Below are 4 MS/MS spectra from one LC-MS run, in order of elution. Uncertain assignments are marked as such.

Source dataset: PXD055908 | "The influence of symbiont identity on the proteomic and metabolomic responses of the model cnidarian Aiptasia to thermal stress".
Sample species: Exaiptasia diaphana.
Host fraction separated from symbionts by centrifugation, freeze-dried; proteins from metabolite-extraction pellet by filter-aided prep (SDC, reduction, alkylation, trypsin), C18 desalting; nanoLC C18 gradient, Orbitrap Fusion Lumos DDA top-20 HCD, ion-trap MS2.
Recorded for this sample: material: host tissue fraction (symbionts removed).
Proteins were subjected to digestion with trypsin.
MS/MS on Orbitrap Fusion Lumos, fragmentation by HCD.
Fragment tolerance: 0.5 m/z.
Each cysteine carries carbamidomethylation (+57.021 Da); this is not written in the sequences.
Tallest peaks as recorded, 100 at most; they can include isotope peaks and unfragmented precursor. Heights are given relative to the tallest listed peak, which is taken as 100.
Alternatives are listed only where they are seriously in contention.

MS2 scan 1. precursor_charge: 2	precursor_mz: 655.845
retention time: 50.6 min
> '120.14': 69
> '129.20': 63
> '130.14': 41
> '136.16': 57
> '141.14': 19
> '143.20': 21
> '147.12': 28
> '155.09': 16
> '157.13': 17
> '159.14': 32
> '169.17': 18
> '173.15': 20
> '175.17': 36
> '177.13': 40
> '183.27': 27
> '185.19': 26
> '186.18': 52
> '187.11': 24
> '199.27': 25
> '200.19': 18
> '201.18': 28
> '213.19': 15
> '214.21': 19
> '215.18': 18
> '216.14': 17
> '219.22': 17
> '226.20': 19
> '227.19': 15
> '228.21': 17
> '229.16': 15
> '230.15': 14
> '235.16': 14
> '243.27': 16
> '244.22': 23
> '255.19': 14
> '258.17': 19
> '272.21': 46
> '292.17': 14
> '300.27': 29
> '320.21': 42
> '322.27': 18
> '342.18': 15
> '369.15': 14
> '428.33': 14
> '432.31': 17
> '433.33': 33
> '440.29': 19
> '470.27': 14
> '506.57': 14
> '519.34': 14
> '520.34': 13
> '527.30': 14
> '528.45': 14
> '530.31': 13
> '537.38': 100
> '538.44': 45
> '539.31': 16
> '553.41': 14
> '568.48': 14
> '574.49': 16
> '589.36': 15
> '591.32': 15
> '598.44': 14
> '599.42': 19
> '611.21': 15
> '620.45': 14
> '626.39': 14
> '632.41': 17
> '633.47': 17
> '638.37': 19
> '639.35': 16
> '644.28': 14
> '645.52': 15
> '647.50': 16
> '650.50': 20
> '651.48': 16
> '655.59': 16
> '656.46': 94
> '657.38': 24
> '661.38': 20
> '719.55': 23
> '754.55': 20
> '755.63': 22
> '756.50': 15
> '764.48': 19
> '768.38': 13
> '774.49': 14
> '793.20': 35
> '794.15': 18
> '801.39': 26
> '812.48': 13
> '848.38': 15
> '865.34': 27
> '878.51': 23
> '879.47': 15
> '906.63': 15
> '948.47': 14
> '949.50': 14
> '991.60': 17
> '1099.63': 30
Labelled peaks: none
Candidate peptides: unknown

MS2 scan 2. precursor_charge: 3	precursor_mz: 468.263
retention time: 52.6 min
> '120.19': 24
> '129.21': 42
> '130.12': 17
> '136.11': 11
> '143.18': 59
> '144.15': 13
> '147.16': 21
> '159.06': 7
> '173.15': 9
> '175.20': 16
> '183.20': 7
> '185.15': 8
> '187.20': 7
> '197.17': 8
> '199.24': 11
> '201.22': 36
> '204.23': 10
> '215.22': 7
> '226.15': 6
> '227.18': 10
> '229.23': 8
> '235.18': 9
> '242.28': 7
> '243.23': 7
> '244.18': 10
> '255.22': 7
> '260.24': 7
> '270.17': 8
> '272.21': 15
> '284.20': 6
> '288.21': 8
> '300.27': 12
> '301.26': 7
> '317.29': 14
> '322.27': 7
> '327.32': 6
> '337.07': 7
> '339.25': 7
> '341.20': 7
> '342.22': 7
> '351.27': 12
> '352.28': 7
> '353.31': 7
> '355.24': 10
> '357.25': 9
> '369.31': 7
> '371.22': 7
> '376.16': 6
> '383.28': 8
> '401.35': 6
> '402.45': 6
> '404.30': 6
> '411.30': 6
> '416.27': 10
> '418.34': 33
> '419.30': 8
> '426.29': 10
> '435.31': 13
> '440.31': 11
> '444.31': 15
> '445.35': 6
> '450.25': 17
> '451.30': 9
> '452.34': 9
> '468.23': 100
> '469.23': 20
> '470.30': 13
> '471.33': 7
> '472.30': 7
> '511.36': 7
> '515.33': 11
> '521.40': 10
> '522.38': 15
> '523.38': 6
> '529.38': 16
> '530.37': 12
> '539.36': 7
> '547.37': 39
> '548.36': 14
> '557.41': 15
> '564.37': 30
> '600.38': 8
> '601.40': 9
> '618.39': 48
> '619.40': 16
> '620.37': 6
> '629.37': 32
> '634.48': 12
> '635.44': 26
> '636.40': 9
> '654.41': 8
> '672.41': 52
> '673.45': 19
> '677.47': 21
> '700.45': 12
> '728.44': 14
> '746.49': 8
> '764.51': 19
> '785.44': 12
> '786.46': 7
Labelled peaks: 129.21 [y(1)-18] | 147.16 [y(1)] | 201.22 [a(2)] | 229.23 [b(2)] | 242.28 [y(2)-18] | 260.24 [y(2)] | 300.27 [y(3)-17] | 317.29 [y(3)] | 339.25 [b(3)-18] | 357.25 [b(3)] | 418.34 [y(4)] | 419.30 [y(4) iso1] | 529.38 [y(5)-18 or a(5)] | 539.36 [b(5)-18] | 547.37 [y(5)] | 548.36 [y(5) iso1] | 557.41 [b(5)] | 618.39 [y(6)] | 619.40 [y(6) iso1] | 672.41 [b(6)] | 673.45 [b(6) iso1] | 785.44 [b(7)] | 786.46 [b(7) iso1]
Candidate peptides:
1. DLKLSDLAETGLK, 0.99
PTMs: none
Bonds covered: 10 of 12
Organism: Exaiptasia diaphana

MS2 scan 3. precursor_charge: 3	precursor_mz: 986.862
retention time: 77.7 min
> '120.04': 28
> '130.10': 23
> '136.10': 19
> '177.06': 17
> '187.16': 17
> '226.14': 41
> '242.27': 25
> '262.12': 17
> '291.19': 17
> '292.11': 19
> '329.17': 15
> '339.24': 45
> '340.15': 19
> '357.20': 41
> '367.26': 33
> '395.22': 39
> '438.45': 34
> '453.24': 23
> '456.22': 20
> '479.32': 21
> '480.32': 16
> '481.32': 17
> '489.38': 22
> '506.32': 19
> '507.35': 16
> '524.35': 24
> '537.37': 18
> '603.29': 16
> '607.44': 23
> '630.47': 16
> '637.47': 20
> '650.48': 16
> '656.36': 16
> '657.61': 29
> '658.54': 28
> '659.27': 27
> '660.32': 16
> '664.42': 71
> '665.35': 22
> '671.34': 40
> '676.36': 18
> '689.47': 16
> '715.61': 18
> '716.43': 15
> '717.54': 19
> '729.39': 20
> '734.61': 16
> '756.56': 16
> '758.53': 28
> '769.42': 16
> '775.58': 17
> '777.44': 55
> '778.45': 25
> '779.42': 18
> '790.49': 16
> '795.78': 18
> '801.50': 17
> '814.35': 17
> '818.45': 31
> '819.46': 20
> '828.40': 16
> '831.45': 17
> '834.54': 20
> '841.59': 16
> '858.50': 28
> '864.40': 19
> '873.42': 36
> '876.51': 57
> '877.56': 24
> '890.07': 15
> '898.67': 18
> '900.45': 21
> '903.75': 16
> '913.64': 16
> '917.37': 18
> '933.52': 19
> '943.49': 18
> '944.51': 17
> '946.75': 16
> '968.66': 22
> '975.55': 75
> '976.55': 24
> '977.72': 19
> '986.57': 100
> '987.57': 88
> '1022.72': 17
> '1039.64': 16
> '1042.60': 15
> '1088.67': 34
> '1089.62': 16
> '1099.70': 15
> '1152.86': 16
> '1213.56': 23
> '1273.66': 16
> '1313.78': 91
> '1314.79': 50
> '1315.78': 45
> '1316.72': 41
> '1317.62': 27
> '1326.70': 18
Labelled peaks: 120.04 [F immonium] | 130.10 [y(1)-17] | 187.16 [y(2)-17] | 242.27 [b(2)] | 291.19 [y(3)] | 329.17 [a(3)] | 339.24 [b(3)-18] | 357.20 [b(3)] | 456.22 [b(4)] | 506.32 [y(5)] | 603.29 [b(5)] | 607.44 [y(6)] | 657.61 [y(13)^2] | 664.42 [y(7)] | 665.35 [y(7) iso1] | 777.44 [y(8)] | 778.45 [y(8) iso1] | 790.49 [a(7)] | 818.45 [b(7)] | 819.46 [b(7) iso1] | 834.54 [y(16)^2] | 858.50 [y(9)-18] | 876.51 [y(9)] | 877.56 [y(9) iso1] | 900.45 [b(8)-17] | 975.55 [y(10)] | 976.55 [y(10) iso1] | 1088.67 [y(11)] | 1089.62 [y(11) iso1] | 1273.66 [b(12)-18] | 1313.78 [y(13)] | 1314.79 [y(13) iso1]
Candidate peptides:
1. LQDVFNTVGSETIQLPQIVVIGTQSSGK, 0.99
PTMs: none
Bonds covered: 15 of 27
Organism: Exaiptasia diaphana

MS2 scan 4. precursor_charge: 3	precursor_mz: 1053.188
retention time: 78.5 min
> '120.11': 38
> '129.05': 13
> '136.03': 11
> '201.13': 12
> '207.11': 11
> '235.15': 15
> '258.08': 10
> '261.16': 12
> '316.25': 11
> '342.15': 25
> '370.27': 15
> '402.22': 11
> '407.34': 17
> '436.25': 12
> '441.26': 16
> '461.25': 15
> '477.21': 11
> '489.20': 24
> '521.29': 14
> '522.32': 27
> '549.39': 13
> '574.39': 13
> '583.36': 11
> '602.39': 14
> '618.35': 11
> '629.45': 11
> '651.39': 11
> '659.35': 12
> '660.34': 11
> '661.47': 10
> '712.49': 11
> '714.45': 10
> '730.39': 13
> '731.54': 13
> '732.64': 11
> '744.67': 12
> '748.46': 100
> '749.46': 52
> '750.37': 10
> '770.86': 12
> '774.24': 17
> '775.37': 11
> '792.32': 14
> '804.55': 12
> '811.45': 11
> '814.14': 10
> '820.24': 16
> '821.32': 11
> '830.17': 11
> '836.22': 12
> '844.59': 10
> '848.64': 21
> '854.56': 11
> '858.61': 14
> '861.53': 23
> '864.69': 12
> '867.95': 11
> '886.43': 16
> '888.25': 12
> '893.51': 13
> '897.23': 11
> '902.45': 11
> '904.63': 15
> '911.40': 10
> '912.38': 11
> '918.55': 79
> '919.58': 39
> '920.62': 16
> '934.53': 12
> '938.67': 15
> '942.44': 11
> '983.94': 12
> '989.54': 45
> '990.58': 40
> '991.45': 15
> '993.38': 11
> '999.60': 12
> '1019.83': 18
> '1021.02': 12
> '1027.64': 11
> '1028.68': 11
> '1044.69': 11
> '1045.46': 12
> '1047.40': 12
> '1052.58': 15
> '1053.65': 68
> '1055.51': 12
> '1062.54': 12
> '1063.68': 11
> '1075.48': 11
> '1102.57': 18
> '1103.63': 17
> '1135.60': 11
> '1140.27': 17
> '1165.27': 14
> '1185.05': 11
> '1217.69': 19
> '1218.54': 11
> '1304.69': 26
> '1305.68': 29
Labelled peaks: 120.11 [F immonium] | 207.11 [a(2)] | 235.15 [b(2)] | 407.34 [y(3)] | 436.25 [b(4)] | 521.29 [a(5)] | 522.32 [y(4)] | 549.39 [b(5)] | 651.39 [y(5)] | 730.39 [y(6)-18] | 748.46 [y(6)] | 749.46 [y(6) iso1] | 792.32 [b(7)] | 861.53 [y(7)] | 918.55 [y(8)] | 919.58 [y(8) iso1] | 989.54 [y(9)] | 1028.68 [b(18)^2] | 1047.40 [parent-18^3] | 1102.57 [y(10)] | 1217.69 [y(11)] | 1218.54 [y(11) iso1] | 1304.69 [y(12)]
Candidate peptides:
1. FSSNLNEENTKLSFELSDLAGLPEDFIK, 0.99
PTMs: none
Bonds covered: 14 of 27
Organism: Exaiptasia diaphana